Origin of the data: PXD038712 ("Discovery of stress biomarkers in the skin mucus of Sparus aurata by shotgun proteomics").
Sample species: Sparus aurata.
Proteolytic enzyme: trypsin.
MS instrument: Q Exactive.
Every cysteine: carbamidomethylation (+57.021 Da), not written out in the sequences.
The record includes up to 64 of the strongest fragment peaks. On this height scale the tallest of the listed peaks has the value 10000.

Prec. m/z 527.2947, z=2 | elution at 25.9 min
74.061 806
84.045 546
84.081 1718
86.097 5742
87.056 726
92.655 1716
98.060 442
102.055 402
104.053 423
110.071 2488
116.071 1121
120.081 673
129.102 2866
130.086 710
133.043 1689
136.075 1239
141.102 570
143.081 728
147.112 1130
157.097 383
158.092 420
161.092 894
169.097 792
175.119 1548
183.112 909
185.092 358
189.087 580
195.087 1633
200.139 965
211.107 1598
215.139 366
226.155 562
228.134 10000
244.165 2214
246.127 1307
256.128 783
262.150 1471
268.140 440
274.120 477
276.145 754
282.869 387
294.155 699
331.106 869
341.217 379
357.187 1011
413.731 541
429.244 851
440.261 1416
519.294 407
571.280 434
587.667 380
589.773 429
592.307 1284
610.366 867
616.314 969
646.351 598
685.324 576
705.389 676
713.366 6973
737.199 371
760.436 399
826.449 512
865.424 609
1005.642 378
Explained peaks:
m/z 175.119: y1 +R
m/z 616.314: y5
m/z 713.366: y6 +P
m/z 357.187: y6 2+
m/z 826.449: y7 +I
m/z 413.731: y7 2+
m/z 228.134: b2 +LN
m/z 341.217: b3 +I
m/z 158.092: y1-NH3
m/z 211.107: b2-NH3
m/z 200.139: a2
m/z 141.102: internal-PA-CO
m/z 169.097: internal-PA
m/z 84.045: immonium Q-NH3
m/z 86.097: immonium L/I
m/z 87.056: immonium N
Shortlist:
1. LNIPANQQR, 95%
Mods: none | Calculated monoisotopic mass: 1052.5727 Da | Share of listed intensity explained: 44% | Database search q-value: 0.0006 | Protein's organism: Sparus aurata | Precursor neutral mass: 1052.575 Da | Order not shown by the fragments: L1-N2, A5-Q8
Further peaks fit a co-eluting peptide: STCIYGGAPK (2+), giving y1 147.112, b2 189.087, y2 244.165, y5 429.244, y6 592.307, y7 705.389, y8 865.424